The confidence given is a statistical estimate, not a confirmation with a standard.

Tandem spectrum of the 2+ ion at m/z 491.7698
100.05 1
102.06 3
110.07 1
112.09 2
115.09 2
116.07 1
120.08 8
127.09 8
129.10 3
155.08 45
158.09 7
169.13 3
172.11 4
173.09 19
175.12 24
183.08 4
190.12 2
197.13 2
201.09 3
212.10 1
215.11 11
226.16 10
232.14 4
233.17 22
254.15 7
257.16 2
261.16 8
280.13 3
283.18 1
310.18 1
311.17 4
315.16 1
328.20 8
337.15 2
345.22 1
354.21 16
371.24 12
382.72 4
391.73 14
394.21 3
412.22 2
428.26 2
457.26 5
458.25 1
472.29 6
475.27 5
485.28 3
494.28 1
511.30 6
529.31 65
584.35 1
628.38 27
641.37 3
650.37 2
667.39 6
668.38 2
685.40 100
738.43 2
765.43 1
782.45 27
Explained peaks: 102.06 [a1+], 112.09 [imm R-NH3], 127.09 [int PG-CO], 155.08 [int PG], 158.09 [y1-NH3+], 169.13 [int PV-CO], 173.09 [a2+], 175.12 [y1+], 183.08 [b2-H2O+], 197.13 [int PV], 201.09 [b2+], 254.15 [int PGV], 257.16 [y2-NH3+], 280.13 [b3-H2O+], 311.17 [int PGVG], 315.16 [int GVGT], 337.15 [b4-H2O+], 354.21 [y3-NH3+], 371.24 [y3+], 382.72 [y8-H2O++], 391.73 [y8++], 412.22 [int PGVGT], 472.29 [y4+], 511.30 [y5-H2O+], 529.31 [y5+], 628.38 [y6+], 667.39 [y7-H2O+], 668.38 [y7-NH3+], 685.40 [y7+], 765.43 [y8-NH3+], 782.45 [y8+]
Top candidate: EAPGVGTPVR
Conf.: high
Alternative assignments: nothing close
Modifications: none
Calculated monoisotopic mass: 981.5243 Da
Precursor error: +0.7 ppm
Intensity explained: 78%
Backbone bonds with an ion: 7 of 9
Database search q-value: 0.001

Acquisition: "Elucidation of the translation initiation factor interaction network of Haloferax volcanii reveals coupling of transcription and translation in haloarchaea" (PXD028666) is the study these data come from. The origin of the sample is Haloferax volcanii. Conditions of this sample: material: cytoplasmic extract, nickel affinity eluate; extract: His6-tag co-affinity isolation, tryptic digest. Enzyme used for proteolysis: trypsin. Note that the data were acquired on LTQ Orbitrap Velos with HCD fragmentation.